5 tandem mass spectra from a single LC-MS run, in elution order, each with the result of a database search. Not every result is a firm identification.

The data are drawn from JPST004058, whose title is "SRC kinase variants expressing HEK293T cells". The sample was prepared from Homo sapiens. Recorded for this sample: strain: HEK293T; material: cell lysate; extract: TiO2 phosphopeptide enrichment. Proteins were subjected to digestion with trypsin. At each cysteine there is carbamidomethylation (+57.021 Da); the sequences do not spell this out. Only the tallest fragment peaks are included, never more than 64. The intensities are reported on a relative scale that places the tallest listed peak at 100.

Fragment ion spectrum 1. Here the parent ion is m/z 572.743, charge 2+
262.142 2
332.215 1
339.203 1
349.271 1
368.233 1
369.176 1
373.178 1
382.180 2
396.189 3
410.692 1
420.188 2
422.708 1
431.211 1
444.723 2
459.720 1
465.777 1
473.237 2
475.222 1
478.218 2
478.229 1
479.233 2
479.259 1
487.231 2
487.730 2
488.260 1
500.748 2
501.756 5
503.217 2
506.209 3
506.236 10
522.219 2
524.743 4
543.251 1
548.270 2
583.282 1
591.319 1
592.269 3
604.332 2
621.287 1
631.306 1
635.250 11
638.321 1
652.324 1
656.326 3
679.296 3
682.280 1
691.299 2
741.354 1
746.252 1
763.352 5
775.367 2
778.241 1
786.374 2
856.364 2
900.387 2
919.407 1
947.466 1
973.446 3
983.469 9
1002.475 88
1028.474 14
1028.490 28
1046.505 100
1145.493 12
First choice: TS[Phospho]LKEDEDK
Confidence: very likely, 85%
Chemical formula: C43H74N11O23P
Residues whose order the peaks leave open: S2-L3, D6-E7, D8-K9
Fragment ions:
262.142 2 y2
332.215 1 unassigned
339.203 1 unassigned
349.271 1 unassigned
368.233 1 unassigned
369.176 1 unassigned
373.178 1 y3-H2O
382.180 2 y6^2
396.189 3 unassigned
410.692 1 unassigned
420.188 2 unassigned
422.708 1 unassigned
431.211 1 unassigned
444.723 2 unassigned
459.720 1 unassigned
465.777 1 unassigned
473.237 2 y8-H3PO4^2
475.222 1 unassigned
478.218 2 unassigned
478.229 1 unassigned
479.233 2 unassigned
479.259 1 unassigned
487.231 2 unassigned
487.730 2 unassigned
488.260 1 unassigned
500.748 2 unassigned
501.756 5 unassigned
503.217 2 unassigned
506.209 3 y4
506.236 10 unassigned
522.219 2 y8^2
524.743 4 unassigned
543.251 1 unassigned
548.270 2 unassigned
583.282 1 unassigned
591.319 1 unassigned
592.269 3 unassigned
604.332 2 unassigned
621.287 1 unassigned
631.306 1 unassigned
635.250 11 y5
638.321 1 unassigned
652.324 1 unassigned
656.326 3 b6-H3PO4
679.296 3 unassigned
682.280 1 unassigned
691.299 2 unassigned
741.354 1 unassigned
746.252 1 unassigned
763.352 5 y6
775.367 2 unassigned
778.241 1 unassigned
786.374 2 unassigned
856.364 2 unassigned
900.387 2 b8-H3PO4
919.407 1 unassigned
947.466 1 unassigned
973.446 3 unassigned
983.469 9 unassigned
1002.475 88 unassigned
1028.474 14 unassigned
1028.490 28 unassigned
1046.505 100 unassigned
1145.493 12 unassigned

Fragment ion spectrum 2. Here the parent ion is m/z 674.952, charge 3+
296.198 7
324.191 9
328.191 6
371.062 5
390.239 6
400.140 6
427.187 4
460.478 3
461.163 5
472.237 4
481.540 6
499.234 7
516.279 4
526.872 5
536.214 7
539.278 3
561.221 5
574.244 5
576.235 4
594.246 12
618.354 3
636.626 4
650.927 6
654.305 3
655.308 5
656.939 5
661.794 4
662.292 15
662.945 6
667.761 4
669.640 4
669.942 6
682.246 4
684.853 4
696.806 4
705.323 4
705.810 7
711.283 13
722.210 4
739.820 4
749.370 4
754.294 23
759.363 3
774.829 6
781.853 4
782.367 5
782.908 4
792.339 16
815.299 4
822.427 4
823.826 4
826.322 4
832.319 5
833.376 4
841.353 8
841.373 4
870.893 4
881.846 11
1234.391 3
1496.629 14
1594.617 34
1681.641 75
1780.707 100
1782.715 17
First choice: ELVSSSSSGSDSDS[Phospho]EVDKK
Confidence: long shot, 25%
Alternative assignments: ELVSSSSSGSDS[Phospho]DSEVDKK (long shot, 20%); ELVSSSS[Phospho]SGSDSDSEVDKK (long shot, 15%); ELVSSSSSGS[Phospho]DSDSEVDKK (long shot, 15%)
Fragment ions for the first candidate:
296.198 7 unassigned
324.191 9 b3-H2O
328.191 6 unassigned
371.062 5 unassigned
390.239 6 y3
400.140 6 unassigned
427.187 4 unassigned
460.478 3 unassigned
461.163 5 unassigned
472.237 4 unassigned
481.540 6 unassigned
499.234 7 unassigned
516.279 4 unassigned
526.872 5 unassigned
536.214 7 unassigned
539.278 3 unassigned
561.221 5 y16^3
574.244 5 unassigned
576.235 4 unassigned
594.246 12 y17^3
618.354 3 y5
636.626 4 unassigned
650.927 6 unassigned
654.305 3 unassigned
655.308 5 unassigned
656.939 5 unassigned
661.794 4 y13-H3PO4^2
662.292 15 unassigned
662.945 6 unassigned
667.761 4 unassigned
669.640 4 unassigned
669.942 6 unassigned
682.246 4 unassigned
684.853 4 unassigned
696.806 4 unassigned
705.323 4 unassigned
705.810 7 unassigned
711.283 13 unassigned
722.210 4 unassigned
739.820 4 unassigned
749.370 4 unassigned
754.294 23 y14^2
759.363 3 b8-H2O
774.829 6 unassigned
781.853 4 unassigned
782.367 5 unassigned
782.908 4 unassigned
792.339 16 y16-H3PO4^2
815.299 4 unassigned
822.427 4 unassigned
823.826 4 unassigned
826.322 4 unassigned
832.319 5 y16-H2O^2
833.376 4 unassigned
841.353 8 unassigned
841.373 4 unassigned
870.893 4 unassigned
881.846 11 y17-H2O^2
1234.391 3 unassigned
1496.629 14 y15-H3PO4
1594.617 34 y15
1681.641 75 y16
1780.707 100 y17
1782.715 17 unassigned

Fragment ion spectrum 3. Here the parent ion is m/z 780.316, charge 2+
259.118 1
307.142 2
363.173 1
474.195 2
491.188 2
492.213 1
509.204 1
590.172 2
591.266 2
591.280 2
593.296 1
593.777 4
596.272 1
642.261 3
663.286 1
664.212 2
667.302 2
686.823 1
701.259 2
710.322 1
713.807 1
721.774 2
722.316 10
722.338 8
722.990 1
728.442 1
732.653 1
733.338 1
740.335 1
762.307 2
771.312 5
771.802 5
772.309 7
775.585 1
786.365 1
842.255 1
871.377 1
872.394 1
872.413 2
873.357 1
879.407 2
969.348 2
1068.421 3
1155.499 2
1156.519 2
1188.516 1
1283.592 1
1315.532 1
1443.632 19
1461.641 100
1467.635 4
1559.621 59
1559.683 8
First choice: EFSQVHGSVS[Phospho]DCK
Confidence: toss-up, 55%
Alternative assignments: EFSQVHGS[Phospho]VSDCK (long shot, 35%)
Fragment ions for the first candidate:
259.118 1 unassigned
307.142 2 y2
363.173 1 unassigned
474.195 2 b4-H2O
491.188 2 unassigned
492.213 1 b4
509.204 1 unassigned
590.172 2 unassigned
591.266 2 unassigned
591.280 2 b5
593.296 1 unassigned
593.777 4 unassigned
596.272 1 unassigned
642.261 3 y11^2
663.286 1 unassigned
664.212 2 unassigned
667.302 2 unassigned
686.823 1 unassigned
701.259 2 unassigned
710.322 1 b6-H2O
713.807 1 unassigned
721.774 2 unassigned
722.316 10 unassigned
722.338 8 unassigned
722.990 1 unassigned
728.442 1 unassigned
732.653 1 unassigned
733.338 1 unassigned
740.335 1 unassigned
762.307 2 unassigned
771.312 5 prec-H2O^2
771.802 5 prec-NH3^2
772.309 7 prec-NH3^2 iso1
775.585 1 unassigned
786.365 1 unassigned
842.255 1 unassigned
871.377 1 y8-H3PO4
872.394 1 b8
872.413 2 unassigned
873.357 1 unassigned
879.407 2 unassigned
969.348 2 y8
1068.421 3 y9
1155.499 2 unassigned
1156.519 2 unassigned
1188.516 1 unassigned
1283.592 1 unassigned
1315.532 1 b12-H3PO4
1443.632 19 unassigned
1461.641 100 unassigned
1467.635 4 unassigned
1559.621 59 prec
1559.683 8 unassigned

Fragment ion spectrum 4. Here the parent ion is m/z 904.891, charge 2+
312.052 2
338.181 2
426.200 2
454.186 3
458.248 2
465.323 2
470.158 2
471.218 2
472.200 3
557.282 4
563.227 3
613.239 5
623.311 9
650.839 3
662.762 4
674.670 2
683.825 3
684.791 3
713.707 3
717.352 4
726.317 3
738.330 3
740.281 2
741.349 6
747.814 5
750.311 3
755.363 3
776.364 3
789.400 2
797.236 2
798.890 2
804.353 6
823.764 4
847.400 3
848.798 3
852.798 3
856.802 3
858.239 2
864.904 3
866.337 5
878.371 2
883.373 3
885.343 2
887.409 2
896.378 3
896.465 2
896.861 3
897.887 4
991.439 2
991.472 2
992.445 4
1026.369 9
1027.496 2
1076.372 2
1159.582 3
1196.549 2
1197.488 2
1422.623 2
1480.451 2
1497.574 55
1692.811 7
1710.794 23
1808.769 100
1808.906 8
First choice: NSLPAS[Phospho]PAHQLSSS[Phospho]PR
Confidence: likely, 65%
Alternative assignments: NSLPAS[Phospho]PAHQLSS[Phospho]SPR (long shot, 15%); NSLPAS[Phospho]PAHQLS[Phospho]SSPR (long shot, 10%)
Fragment ions for the first candidate:
312.052 2 unassigned
338.181 2 unassigned
426.200 2 unassigned
454.186 3 unassigned
458.248 2 unassigned
465.323 2 unassigned
470.158 2 unassigned
471.218 2 unassigned
472.200 3 unassigned
557.282 4 unassigned
563.227 3 unassigned
613.239 5 y5
623.311 9 unassigned
650.839 3 unassigned
662.762 4 unassigned
674.670 2 unassigned
683.825 3 unassigned
684.791 3 unassigned
713.707 3 unassigned
717.352 4 unassigned
726.317 3 y6
738.330 3 unassigned
740.281 2 unassigned
741.349 6 unassigned
747.814 5 y13^2
750.311 3 unassigned
755.363 3 y14-H3PO4^2
776.364 3 unassigned
789.400 2 unassigned
797.236 2 unassigned
798.890 2 y15-H3PO4^2
804.353 6 y14^2
823.764 4 unassigned
847.400 3 unassigned
848.798 3 unassigned
852.798 3 unassigned
856.802 3 unassigned
858.239 2 unassigned
864.904 3 unassigned
866.337 5 unassigned
878.371 2 unassigned
883.373 3 unassigned
885.343 2 unassigned
887.409 2 unassigned
896.378 3 prec-NH3^2
896.465 2 unassigned
896.861 3 unassigned
897.887 4 unassigned
991.439 2 y8
991.472 2 unassigned
992.445 4 unassigned
1026.369 9 unassigned
1027.496 2 unassigned
1076.372 2 unassigned
1159.582 3 unassigned
1196.549 2 b11
1197.488 2 unassigned
1422.623 2 unassigned
1480.451 2 unassigned
1497.574 55 unassigned
1692.811 7 unassigned
1710.794 23 unassigned
1808.769 100 prec
1808.906 8 unassigned

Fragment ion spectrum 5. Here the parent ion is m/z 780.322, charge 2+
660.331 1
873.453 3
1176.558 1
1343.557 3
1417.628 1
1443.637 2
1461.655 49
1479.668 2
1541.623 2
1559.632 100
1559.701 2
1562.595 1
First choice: TDS[Phospho]TSDGRPAWMR
Confidence: likely, 75%
Alternative assignments: T[Phospho]DSTSDGRPAWMR (long shot, 10%)
Fragment ions for the first candidate:
660.331 1 y5
873.453 3 y7
1176.558 1 y10
1343.557 3 y11
1417.628 1 unassigned
1443.637 2 unassigned
1461.655 49 unassigned
1479.668 2 unassigned
1541.623 2 unassigned
1559.632 100 prec
1559.701 2 unassigned
1562.595 1 unassigned